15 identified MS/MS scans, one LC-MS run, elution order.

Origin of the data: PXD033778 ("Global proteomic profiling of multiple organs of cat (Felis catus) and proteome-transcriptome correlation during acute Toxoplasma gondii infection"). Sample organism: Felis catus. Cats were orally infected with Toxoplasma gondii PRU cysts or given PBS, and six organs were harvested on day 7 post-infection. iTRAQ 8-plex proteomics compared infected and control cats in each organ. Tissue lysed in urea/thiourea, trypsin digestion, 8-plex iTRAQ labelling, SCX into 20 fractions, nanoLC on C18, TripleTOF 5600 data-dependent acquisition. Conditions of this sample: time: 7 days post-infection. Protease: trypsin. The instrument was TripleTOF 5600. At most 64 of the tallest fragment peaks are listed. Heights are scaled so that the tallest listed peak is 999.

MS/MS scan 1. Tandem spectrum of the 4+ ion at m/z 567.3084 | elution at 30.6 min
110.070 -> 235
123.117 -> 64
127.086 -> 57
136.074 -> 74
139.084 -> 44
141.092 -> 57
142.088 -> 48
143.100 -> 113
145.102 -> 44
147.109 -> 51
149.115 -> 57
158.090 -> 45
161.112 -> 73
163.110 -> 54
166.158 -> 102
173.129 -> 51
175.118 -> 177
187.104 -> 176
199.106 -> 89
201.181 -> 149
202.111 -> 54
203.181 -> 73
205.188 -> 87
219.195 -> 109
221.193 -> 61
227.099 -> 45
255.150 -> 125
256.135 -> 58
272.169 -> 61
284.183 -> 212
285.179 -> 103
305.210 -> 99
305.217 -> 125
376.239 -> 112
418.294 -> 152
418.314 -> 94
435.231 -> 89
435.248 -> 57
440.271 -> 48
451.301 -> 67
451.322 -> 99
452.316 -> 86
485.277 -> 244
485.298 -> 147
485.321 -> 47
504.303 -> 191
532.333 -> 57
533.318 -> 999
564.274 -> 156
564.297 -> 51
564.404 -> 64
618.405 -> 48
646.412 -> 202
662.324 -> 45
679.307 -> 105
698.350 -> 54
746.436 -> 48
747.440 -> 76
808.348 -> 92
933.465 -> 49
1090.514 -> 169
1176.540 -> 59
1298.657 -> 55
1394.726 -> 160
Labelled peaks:
175.118  y1 +R
272.169  y2 +P
435.231  y3 +Y
564.274  y4 +E
679.307  y5 +D
808.348  y6 +E
1394.726  y9 +PGK[iTRAQ8plex]
418.294  b1 +[iTRAQ8plex]-L
533.318  b2 +D
646.412  b3 +L
158.090  y1-NH3
618.405  a3
136.074  imm(Y)
305.210  tag ion
Peptide candidates:
- [iTRAQ8plex]-LDLPEPGK[iTRAQ8plex]EDEYPR	very strong, 99%
Elemental formula: C87[13C]14H160N24[15N]2O32
Intensity explained: 36%
Residues whose order the peaks leave open: P4-E5, P6-K8

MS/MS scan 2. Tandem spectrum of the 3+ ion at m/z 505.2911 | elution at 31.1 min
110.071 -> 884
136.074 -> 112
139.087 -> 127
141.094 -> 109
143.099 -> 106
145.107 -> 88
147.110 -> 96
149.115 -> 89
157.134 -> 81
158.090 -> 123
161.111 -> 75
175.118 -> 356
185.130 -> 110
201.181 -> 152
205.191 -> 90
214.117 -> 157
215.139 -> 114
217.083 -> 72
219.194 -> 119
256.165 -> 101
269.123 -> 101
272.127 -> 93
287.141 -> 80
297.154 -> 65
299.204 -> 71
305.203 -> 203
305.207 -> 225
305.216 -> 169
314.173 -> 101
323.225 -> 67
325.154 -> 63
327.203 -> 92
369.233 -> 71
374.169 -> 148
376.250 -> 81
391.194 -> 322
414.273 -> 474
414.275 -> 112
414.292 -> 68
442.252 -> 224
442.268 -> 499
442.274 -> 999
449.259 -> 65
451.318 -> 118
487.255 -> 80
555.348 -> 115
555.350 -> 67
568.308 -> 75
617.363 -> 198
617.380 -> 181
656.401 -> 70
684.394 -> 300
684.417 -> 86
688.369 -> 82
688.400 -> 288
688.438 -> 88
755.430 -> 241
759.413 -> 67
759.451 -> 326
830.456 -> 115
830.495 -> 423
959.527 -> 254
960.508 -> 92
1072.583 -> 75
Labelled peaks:
175.118  y1 +R
391.194  y3 +SE
617.363  y5 +LL
688.400  y6 +A
759.451  y7 +A
959.527  y9 +EA
1072.583  y10 +L
442.274  b1 +[iTRAQ8plex]-H
555.350  b2 +L
684.394  b3 +E
755.430  b4 +A
449.259  b6++ +AA
158.090  y1-NH3
374.169  y3-NH3
487.255  y4-NH3
414.275  a1
656.401  a3
157.134  AL-CO internal
185.130  AL internal
214.117  AAA internal
217.083  SE internal
256.165  AAL internal
314.173  LEA internal
327.203  AAAL internal
110.071  imm(H)
305.216  tag ion
Peptide candidates:
- [iTRAQ8plex]-HLEAAALLSER	very strong, 99%
Elemental formula: C59[13C]7H112N19[15N]O20
Intensity explained: 53%
Residues whose order the peaks leave open: S9-E10

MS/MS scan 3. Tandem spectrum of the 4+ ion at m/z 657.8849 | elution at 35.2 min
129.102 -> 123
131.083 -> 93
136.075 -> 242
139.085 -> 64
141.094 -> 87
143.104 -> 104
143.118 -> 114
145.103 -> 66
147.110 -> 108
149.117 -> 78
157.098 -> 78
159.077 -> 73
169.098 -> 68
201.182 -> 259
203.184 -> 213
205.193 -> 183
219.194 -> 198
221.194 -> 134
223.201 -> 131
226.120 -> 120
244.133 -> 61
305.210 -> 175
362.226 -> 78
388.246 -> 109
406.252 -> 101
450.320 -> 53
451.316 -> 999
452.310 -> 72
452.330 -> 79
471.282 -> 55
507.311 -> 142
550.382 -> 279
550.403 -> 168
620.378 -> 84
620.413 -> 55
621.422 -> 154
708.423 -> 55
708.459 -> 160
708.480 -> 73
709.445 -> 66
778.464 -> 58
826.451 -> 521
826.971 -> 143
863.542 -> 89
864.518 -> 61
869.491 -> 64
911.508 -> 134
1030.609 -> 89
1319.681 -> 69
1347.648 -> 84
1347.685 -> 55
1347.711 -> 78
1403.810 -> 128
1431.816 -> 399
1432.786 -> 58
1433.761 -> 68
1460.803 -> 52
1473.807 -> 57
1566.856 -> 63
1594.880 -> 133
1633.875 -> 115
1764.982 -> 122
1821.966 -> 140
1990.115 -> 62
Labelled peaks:
451.316  y1 +K[iTRAQ8plex]
550.382  y2 +V
621.422  y3 +A
708.459  y4 +S
869.491  y14++
507.311  b2 +[iTRAQ8plex]-TT
778.464  b5 +LTG
1431.816  b11
1594.880  b12 +Y
826.451  b13++ +G
1764.982  b14 +I
911.508  b15++ +G
1030.609  b7-NH3
1633.875  b13-H2O
1990.115  b17-H2O
1403.810  a11
129.102  GV-CO internal
131.083  TG-CO internal
157.098  GV internal
159.077  TG internal
136.075  imm(Y)
Peptide candidates:
- [iTRAQ8plex]-TTLTGLRPGTEYGIGVSAVK[iTRAQ8plex]	very strong, 99%
Elemental formula: C103[13C]14H198N30[15N]2O35
Intensity explained: 50%
Residues whose order the peaks leave open: T1-T2, L3-G5, R7-E11

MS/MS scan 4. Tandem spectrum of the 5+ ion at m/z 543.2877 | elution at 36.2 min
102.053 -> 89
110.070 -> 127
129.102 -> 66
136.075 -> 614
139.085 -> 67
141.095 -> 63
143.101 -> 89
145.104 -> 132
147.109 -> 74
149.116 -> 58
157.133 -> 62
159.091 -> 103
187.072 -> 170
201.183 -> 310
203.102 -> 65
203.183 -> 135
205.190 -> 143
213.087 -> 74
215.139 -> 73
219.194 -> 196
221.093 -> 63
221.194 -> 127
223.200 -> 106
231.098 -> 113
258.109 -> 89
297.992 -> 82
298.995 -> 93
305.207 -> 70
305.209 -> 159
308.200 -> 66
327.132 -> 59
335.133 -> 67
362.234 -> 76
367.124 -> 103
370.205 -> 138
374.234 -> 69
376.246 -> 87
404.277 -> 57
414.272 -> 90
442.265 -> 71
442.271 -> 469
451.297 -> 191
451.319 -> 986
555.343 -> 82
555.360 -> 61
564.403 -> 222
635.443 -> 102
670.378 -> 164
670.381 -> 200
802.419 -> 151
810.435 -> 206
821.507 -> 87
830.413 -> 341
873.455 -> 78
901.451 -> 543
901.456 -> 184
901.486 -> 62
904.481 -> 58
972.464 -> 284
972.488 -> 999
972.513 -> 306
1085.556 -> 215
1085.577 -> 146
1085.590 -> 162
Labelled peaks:
451.319  y1 +K[iTRAQ8plex]
564.403  y2 +L
635.443  y3 +A
821.507  y5 +GE
442.271  b1 +[iTRAQ8plex]-H
555.360  b2 +I
670.381  b3 +D
830.413  b4 +C[Carbamidomethyl]
901.451  b5 +A
972.488  b6 +A
1085.577  b7 +I
374.234  y4-NH3++
802.419  a4
873.455  a5
187.072  GE internal
203.102  ET-CO internal
213.087  ET-H2O internal
221.093  YG internal
231.098  ET internal
258.109  GEA internal
335.133  YGN internal
110.070  imm(H)
136.075  imm(Y)
Peptide candidates:
- [iTRAQ8plex]-HIDC[Carbamidomethyl]AAIYGNETEIGEALK[iTRAQ8plex]	very strong, 99%
Elemental formula: C104[13C]14H190N30[15N]2O38S
Intensity explained: 54%
Residues whose order the peaks leave open: Y8-I14, G15-E16

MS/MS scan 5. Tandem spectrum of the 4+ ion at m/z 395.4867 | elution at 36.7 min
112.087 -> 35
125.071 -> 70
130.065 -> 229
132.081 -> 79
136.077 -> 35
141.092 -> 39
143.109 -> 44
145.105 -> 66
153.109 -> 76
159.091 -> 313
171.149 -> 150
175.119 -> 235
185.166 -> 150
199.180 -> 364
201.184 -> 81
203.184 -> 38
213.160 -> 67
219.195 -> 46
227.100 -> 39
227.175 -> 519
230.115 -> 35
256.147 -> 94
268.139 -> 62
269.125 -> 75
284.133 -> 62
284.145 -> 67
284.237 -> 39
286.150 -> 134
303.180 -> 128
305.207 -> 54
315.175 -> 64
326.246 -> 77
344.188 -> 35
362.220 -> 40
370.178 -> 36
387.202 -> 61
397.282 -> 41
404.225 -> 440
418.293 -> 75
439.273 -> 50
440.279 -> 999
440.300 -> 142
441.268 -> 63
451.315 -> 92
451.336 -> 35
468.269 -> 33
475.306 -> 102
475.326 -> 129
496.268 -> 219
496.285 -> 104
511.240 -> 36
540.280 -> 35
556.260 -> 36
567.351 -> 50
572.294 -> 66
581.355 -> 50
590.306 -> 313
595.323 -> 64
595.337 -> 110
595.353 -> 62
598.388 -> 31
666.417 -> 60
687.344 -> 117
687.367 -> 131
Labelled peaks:
175.119  y1 +R
303.180  y2 +Q
404.225  y3 +T
590.306  y4 +W
687.367  y5 +P
344.188  y5++
418.293  b1 +[iTRAQ8plex]-L
286.150  y2-NH3
387.202  y3-NH3
572.294  y4-H2O
112.087  imm(R-NH3)
136.077  imm(Y)
159.091  imm(W)
Peptide candidates:
- [iTRAQ8plex]-LLVVYPWTQR	very strong, 99%
Elemental formula: C69[13C]7H119N18[15N]O17
Intensity explained: 27%
Residues whose order the peaks leave open: L2-Y5

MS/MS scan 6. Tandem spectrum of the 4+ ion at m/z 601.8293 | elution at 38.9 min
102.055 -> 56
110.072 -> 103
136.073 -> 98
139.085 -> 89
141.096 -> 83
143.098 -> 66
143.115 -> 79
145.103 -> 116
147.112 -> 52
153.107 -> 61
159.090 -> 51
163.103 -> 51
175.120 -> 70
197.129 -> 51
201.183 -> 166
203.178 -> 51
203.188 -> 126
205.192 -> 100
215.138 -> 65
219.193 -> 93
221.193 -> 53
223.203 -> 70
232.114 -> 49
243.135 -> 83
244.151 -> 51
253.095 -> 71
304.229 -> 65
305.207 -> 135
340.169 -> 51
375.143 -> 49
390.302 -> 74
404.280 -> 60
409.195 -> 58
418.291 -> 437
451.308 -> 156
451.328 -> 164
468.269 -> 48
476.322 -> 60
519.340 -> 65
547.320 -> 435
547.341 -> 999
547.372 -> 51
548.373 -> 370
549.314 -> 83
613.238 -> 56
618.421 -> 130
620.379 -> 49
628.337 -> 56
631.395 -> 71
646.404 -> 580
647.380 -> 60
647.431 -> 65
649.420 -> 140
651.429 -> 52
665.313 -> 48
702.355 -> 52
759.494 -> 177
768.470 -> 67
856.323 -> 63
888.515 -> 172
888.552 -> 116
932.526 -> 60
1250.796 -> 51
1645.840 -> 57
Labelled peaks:
548.373  y2 +PK[iTRAQ8plex]
649.420  y3 +T
702.355  y9++
1645.840  y11 +EL
418.291  b1 +[iTRAQ8plex]-L
547.341  b2 +E
646.404  b3 +V
759.494  b4 +L
888.552  b5 +E
768.470  y4-H2O
390.302  a1
519.340  a2
618.421  a3
215.138  LE-CO internal
243.135  LE internal
253.095  DH internal
102.055  imm(E)
110.072  imm(H)
Peptide candidates:
- [iTRAQ8plex]-LEVLELNEC[Carbamidomethyl]VDHTPK[iTRAQ8plex]	very strong, 99%
Elemental formula: C91[13C]14H174N26[15N]2O33S
Intensity explained: 49%
Residues whose order the peaks leave open: N7-H12, P14-K15

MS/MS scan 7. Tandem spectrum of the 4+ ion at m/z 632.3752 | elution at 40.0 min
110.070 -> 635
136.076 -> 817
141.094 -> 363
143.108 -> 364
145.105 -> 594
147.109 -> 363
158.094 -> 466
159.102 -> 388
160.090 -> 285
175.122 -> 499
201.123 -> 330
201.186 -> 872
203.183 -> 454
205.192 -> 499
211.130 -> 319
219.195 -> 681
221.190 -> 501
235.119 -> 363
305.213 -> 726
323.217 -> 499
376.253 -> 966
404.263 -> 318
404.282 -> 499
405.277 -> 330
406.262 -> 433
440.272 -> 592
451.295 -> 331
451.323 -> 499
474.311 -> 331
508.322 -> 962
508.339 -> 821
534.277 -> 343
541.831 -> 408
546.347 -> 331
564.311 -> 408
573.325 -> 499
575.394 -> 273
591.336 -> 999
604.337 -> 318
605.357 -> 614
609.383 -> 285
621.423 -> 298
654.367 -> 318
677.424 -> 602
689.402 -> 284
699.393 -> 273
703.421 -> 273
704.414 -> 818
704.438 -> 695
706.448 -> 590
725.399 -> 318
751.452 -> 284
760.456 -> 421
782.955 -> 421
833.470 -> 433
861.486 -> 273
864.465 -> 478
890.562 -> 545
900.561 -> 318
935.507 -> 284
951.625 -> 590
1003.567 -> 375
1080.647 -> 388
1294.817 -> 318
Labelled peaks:
451.323  y1 +K[iTRAQ8plex]
508.339  y2 +G
621.423  y3 +L
376.253  b1 +[iTRAQ8plex]-A
591.336  b4 +ASG
704.414  b5 +L
900.561  b7 +PV
782.955  b13++
699.393  y11-NH3++
573.325  b4-H2O
110.070  imm(H)
305.213  tag ion
Peptide candidates:
- [iTRAQ8plex]-AASGLPVVLVHTDAAQALGK[iTRAQ8plex]	strong, 90%
Elemental formula: C99[13C]14H192N30[15N]2O32
Intensity explained: 24%
Residues whose order the peaks leave open: A2-G4, P6-V7, V8-D13, A14-A17

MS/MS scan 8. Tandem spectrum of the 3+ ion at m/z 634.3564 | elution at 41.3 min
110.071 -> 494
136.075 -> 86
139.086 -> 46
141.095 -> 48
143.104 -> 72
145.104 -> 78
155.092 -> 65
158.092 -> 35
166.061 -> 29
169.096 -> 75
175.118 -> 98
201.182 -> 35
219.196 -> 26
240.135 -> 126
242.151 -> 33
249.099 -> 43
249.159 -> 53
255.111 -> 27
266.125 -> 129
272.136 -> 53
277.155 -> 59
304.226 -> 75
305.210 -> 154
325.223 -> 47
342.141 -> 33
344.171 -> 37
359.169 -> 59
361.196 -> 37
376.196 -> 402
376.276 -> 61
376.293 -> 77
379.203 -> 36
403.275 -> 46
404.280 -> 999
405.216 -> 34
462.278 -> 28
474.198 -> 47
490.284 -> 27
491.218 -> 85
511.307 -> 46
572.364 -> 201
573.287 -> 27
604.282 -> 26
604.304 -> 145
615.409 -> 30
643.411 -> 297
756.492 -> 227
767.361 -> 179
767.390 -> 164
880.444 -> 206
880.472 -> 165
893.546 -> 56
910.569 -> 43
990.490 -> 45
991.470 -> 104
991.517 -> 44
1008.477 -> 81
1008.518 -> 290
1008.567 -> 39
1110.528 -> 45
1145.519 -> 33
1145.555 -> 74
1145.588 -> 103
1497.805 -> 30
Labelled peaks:
175.118  y1 +R
376.196  y3 +SN
491.218  y4 +D
604.304  y5 +L
767.361  y6 +Y
880.444  y7 +L
1008.518  y8 +Q
1145.555  y9 +H
573.287  y9++
1497.805  y13
404.280  b1 +[iTRAQ8plex]-V
572.364  b3 +PA
643.411  b4 +A
756.492  b5 +I
893.546  b6 +H
511.307  b7++ +Q
158.092  y1-NH3
272.136  y2-NH3
359.169  y3-NH3
474.198  y4-NH3
990.490  y8-H2O
991.470  y8-NH3
376.293  a1
615.409  a4
169.096  PA internal
240.135  PAA internal
242.151  QL internal
249.159  LY-CO internal
266.125  HQ internal
277.155  LY internal
110.071  imm(H)
136.075  imm(Y)
305.210  tag ion
Peptide candidates:
- [iTRAQ8plex]-VPAAIHQLYLDSNR	very strong, 99%
Elemental formula: C78[13C]7H137N24[15N]O24
Intensity explained: 75%
Residues whose order the peaks leave open: P2-A3, S12-N13

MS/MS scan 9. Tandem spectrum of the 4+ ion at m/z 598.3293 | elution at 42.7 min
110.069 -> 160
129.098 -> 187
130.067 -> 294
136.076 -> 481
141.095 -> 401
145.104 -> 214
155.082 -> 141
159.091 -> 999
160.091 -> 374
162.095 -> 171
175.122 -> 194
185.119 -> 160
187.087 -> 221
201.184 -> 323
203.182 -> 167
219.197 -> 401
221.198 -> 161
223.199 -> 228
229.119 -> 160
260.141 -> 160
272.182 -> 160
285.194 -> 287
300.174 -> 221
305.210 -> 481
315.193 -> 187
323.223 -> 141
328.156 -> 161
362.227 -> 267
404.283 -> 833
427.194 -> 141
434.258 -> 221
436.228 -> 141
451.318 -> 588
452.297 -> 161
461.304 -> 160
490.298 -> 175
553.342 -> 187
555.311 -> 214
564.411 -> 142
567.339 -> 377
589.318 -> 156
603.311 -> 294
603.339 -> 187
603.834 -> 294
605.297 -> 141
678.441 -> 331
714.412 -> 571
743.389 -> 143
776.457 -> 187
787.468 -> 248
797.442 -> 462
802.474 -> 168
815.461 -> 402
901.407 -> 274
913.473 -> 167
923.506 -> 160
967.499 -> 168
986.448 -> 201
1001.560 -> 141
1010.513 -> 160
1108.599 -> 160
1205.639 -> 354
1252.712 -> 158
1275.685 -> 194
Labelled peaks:
175.122  y1 +R
1108.599  y7
1205.639  y8 +P
404.283  b1 +[iTRAQ8plex]-V
567.339  b2 +Y
714.412  b3 +F
815.461  b4 +T
776.457  y4-NH3
797.442  b4-H2O
787.468  a4
136.076  imm(Y)
159.091  imm(W)
305.210  tag ion
Peptide candidates:
- [iTRAQ8plex]-VYFTWLAPGEEDK[iTRAQ8plex]AR	very strong, 99%
Elemental formula: C97[13C]14H168N26[15N]2O30
Intensity explained: 35%
Residues whose order the peaks leave open: W5-A7, G9-A14

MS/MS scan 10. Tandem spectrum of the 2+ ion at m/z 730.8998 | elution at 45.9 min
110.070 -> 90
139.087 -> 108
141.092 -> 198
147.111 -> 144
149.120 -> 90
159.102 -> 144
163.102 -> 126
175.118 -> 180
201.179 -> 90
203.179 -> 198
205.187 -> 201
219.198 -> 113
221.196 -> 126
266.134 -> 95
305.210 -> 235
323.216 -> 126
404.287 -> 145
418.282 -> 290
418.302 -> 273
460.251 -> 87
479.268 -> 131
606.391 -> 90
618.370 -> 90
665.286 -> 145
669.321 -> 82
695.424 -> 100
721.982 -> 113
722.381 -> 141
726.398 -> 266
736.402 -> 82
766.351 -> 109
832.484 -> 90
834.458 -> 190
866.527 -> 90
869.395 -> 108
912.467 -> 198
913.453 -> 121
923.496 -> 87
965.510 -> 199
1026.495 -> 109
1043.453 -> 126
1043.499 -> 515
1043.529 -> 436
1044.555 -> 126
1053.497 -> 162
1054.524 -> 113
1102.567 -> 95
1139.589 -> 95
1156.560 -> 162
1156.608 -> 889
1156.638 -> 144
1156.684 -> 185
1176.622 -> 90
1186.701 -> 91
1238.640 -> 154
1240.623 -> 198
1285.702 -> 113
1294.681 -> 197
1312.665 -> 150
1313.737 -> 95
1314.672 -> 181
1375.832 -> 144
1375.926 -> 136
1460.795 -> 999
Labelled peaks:
175.118  y1 +R
726.398  y6
912.467  y8 +GE
1043.499  y9 +M
418.302  b1 +[iTRAQ8plex]-I
834.458  b5
965.510  b6 +M
1102.567  b7 +H
479.268  y4-NH3
1026.495  y9-NH3
722.381  precursor-NH3++
1460.795  precursor
110.070  imm(H)
305.210  tag ion
Peptide candidates:
- [iTRAQ8plex]-IMGEVMHALR	very strong, 99%
Elemental formula: C56[13C]7H109N18[15N]O16S2
Intensity explained: 32%
Residues whose order the peaks leave open: G3-E4, A8-L9

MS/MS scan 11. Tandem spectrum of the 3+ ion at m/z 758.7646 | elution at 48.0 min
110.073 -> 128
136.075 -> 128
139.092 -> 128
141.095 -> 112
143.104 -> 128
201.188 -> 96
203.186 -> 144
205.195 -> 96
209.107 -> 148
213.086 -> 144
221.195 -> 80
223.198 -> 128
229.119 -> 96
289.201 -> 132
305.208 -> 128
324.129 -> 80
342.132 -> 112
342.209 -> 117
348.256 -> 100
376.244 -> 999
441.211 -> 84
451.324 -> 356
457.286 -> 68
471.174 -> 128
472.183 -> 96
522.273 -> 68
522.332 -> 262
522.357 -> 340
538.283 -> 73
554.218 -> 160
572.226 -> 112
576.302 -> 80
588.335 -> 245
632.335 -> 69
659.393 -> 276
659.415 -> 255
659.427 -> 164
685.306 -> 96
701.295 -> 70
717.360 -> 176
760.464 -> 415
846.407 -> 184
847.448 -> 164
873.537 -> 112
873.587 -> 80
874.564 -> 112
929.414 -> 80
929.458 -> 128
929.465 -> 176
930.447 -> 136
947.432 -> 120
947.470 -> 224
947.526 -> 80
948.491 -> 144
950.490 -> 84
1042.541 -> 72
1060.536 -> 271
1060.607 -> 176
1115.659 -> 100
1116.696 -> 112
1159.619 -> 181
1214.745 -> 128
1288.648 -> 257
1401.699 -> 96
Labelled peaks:
451.324  y1 +K[iTRAQ8plex]
522.357  y2 +A
659.415  y3 +H
760.464  y4 +T
873.537  y5 +L
1115.659  y7 +EL
1214.745  y8 +V
376.244  b1 +[iTRAQ8plex]-A
588.335  b3 +PD
717.360  b4 +E
846.407  b5 +E
947.470  b6 +T
1060.536  b7 +L
1159.619  b8 +V
1288.648  b9 +E
929.458  b6-H2O
1042.541  b7-H2O
348.256  a1
213.086  PD internal
229.119  VE internal
342.132  PDE internal
471.174  PDEE internal
685.306  PDEETL internal
110.073  imm(H)
Peptide candidates:
- [iTRAQ8plex]-APDEETLVELLTHAK[iTRAQ8plex]	very strong, 99%
Elemental formula: C87[13C]14H168N24[15N]2O32
Intensity explained: 52%
Residues whose order the peaks leave open: P2-D3

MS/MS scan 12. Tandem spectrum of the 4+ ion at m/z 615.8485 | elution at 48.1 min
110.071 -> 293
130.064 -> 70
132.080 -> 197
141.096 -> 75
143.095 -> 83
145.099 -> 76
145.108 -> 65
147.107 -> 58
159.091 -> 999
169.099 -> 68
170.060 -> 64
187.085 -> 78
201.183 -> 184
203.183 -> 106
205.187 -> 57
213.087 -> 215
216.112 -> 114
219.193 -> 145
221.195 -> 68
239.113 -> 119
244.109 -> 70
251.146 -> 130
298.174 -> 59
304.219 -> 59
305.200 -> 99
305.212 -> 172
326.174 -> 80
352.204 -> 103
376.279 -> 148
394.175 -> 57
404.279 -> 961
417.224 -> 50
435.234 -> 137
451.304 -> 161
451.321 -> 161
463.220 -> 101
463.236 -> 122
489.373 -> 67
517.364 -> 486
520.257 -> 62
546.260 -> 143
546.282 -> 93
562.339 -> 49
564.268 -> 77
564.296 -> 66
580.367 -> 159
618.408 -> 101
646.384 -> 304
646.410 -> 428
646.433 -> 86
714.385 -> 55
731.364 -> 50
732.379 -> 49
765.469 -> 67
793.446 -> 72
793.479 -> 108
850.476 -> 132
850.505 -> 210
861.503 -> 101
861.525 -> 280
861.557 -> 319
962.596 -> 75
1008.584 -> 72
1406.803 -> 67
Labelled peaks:
451.321  y1 +K[iTRAQ8plex]
580.367  y2 +E
861.525  y5 +PAL
962.596  y6 +T
404.279  b1 +[iTRAQ8plex]-V
517.364  b2 +L
646.410  b3 +E
793.479  b4 +F
850.505  b5 +G
562.339  y2-H2O
1406.803  y10-H2O
376.279  a1
489.373  a2
618.408  a3
169.099  PA internal
213.087  PD internal
216.112  GW-CO internal
239.113  HT internal
244.109  GW internal
326.174  PDL internal
110.071  imm(H)
159.091  imm(W)
305.212  tag ion
Peptide candidates:
- [iTRAQ8plex]-VLEFGWPDLHTPALEK[iTRAQ8plex]	very strong, 99%
Elemental formula: C102[13C]14H178N26[15N]2O30
Intensity explained: 57%
Residues whose order the peaks leave open: W6-H10, P12-L14

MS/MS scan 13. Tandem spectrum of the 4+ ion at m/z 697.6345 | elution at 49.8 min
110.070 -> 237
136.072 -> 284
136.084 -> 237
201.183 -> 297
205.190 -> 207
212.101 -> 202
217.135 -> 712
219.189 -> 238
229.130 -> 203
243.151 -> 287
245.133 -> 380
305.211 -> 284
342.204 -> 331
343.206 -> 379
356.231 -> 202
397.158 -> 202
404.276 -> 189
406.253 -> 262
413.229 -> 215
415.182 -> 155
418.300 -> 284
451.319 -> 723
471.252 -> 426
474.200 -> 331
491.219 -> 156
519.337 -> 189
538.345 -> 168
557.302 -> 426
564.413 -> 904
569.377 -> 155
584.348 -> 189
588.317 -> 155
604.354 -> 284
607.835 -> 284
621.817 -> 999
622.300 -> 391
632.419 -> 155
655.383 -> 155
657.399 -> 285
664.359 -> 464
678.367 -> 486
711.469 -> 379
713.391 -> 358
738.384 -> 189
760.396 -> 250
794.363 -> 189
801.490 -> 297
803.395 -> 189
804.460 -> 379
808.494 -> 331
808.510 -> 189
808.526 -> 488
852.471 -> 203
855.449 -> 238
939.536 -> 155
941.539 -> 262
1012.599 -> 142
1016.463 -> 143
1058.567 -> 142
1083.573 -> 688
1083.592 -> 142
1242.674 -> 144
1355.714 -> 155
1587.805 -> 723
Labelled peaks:
451.319  y1 +K[iTRAQ8plex]
564.413  y2 +L
711.469  y3 +F
808.526  y4 +P
406.253  b1 +[iTRAQ8plex]-T
519.337  b2 +L
632.419  b3 +I
941.539  b6 +GDH
557.302  b8++ +GD
621.817  b9++ +E
1355.714  b10 +L
678.367  b10++
803.395  b12++ +YS
1587.805  b12-H2O
415.182  GDEL internal
110.070  imm(H)
305.211  tag ion
Peptide candidates:
- [iTRAQ8plex]-TLIGDHGDELYSVFGAPFLK[iTRAQ8plex]	very strong, 99%
Elemental formula: C116[13C]14H199N29[15N]2O36
Intensity explained: 36%
Residues whose order the peaks leave open: G4-H6, G7-D8, Y11-S12, V13-A16

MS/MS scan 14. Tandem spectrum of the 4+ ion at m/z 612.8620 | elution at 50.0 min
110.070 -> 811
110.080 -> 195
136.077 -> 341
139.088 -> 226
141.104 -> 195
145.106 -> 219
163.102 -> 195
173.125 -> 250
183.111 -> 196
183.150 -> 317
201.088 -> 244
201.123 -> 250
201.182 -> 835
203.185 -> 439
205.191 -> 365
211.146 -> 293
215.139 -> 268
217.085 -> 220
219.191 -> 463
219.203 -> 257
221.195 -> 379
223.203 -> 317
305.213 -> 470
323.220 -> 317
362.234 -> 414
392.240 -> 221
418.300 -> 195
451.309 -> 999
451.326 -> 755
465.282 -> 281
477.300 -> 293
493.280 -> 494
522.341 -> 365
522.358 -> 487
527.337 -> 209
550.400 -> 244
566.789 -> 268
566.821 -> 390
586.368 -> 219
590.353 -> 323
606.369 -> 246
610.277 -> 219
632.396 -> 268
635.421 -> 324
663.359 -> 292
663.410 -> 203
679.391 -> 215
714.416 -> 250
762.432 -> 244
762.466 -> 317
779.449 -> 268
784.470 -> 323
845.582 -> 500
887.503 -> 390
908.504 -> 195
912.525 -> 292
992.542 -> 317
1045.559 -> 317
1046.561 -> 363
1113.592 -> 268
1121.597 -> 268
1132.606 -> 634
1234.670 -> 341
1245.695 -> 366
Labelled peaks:
451.326  y1 +K[iTRAQ8plex]
550.400  y2 +V
362.234  b1 +[iTRAQ8plex]-G
493.280  b2 +M
606.369  b3 +L
762.466  b5 +GV
992.542  b7 +TE
1121.597  b8 +E
1234.670  b9 +L
784.470  y11-H2O++
465.282  a2
110.070  imm(H)
Peptide candidates:
- [iTRAQ8plex]-GMLGVTEELHIISITVK[iTRAQ8plex]	strong, 90%
Elemental formula: C96[13C]14H190N26[15N]2O31S
Intensity explained: 22%
Residues whose order the peaks leave open: G4-V5, T6-E7, H10-T15

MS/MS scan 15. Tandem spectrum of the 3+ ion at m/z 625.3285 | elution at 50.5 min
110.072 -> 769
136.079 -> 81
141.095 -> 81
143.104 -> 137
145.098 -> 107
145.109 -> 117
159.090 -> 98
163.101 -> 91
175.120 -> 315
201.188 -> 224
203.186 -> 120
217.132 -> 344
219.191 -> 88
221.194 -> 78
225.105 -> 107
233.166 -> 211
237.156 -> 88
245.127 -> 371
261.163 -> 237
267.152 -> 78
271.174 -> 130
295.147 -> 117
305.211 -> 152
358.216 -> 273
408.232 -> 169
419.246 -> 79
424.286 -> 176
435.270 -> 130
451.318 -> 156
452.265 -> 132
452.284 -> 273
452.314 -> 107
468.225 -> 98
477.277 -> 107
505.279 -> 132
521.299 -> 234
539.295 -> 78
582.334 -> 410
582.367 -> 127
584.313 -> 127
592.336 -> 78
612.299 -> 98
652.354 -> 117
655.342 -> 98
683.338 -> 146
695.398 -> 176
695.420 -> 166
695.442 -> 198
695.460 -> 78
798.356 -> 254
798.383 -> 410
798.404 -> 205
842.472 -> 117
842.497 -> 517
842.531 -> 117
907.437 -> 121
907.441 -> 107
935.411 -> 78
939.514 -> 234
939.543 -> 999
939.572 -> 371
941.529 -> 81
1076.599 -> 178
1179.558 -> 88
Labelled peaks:
175.120  y1 +R
435.270  y3 +FI
582.334  y4 +F
695.420  y5 +L
842.497  y6 +F
939.543  y7 +P
1076.599  y8 +H
452.284  b1 +[iTRAQ8plex]-F
683.338  b3 +C[Carbamidomethyl]A
798.383  b4 +D
468.225  b5++ +H
1179.558  b7 +PF
271.174  y2-NH3
424.286  a1
584.313  a2
655.342  a3
217.132  PF-CO internal
245.127  PF internal
505.279  PFLF internal
110.072  imm(H)
305.211  tag ion
Peptide candidates:
- [iTRAQ8plex]-FC[Carbamidomethyl]ADHPFLFFIR	very strong, 99%
Elemental formula: C84[13C]7H128N21[15N]O19S
Intensity explained: 50%
Residues whose order the peaks leave open: C2-A3, F10-I11